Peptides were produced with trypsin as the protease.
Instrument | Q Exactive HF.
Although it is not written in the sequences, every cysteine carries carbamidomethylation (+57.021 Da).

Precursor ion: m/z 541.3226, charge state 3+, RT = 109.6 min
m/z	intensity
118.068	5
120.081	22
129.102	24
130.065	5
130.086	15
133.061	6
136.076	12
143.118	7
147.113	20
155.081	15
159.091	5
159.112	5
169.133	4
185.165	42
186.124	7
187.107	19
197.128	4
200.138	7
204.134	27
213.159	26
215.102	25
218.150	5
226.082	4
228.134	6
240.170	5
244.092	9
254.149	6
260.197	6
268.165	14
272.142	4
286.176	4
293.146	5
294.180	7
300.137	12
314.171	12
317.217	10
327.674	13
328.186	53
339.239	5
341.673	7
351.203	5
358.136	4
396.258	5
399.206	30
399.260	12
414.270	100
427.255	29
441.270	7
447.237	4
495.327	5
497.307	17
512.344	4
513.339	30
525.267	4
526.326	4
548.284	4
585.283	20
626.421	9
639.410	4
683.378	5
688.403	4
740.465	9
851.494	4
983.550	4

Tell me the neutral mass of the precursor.
1620.946 Da; that is (m/z − 1.00728) times 3.

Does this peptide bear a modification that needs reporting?
The answer is no.

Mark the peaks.
147.113 (y1+ +K), 260.197 (y2+ +I), 317.217 (y3+ +G), 159.112 (y3++), 414.270 (y4+ +P), 513.339 (y5+ +V), 626.421 (y6+ +I), 740.465 (y7+ +N), 983.550 (y9+ +DQ), 213.159 (b2+ +IV), 328.186 (b3+ +D), 427.255 (b4+ +V), 639.410 (b6+ +LV), 129.102 (y1-H2O+), 130.086 (y1-NH3+), 396.258 (y4-H2O+), 851.494 (y8-NH3+), 185.165 (a2+), 399.260 (a4+), 155.081 (int. PG), 169.133 (int. VP-CO), 187.107 (int. VD-CO), 197.128 (int. VP), 200.138 (int. NI-CO), 215.102 (int. VD), 228.134 (int. NI), 244.092 (int. DQ), 254.149 (int. VPG), 268.165 (int. PGI), 314.171 (int. VDV), 358.136 (int. DQN)

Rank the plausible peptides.
IVDVLVDQNIVPGIK
Probability correct: 0.99

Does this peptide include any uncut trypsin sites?
The peptide contains none.

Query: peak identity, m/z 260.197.
Identity of m/z 260.197: y2+ - the last 2 residues (IK), charge 1+.

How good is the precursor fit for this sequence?
Compared with the calculated m/z (541.3223), the error amounts to +0.6 ppm.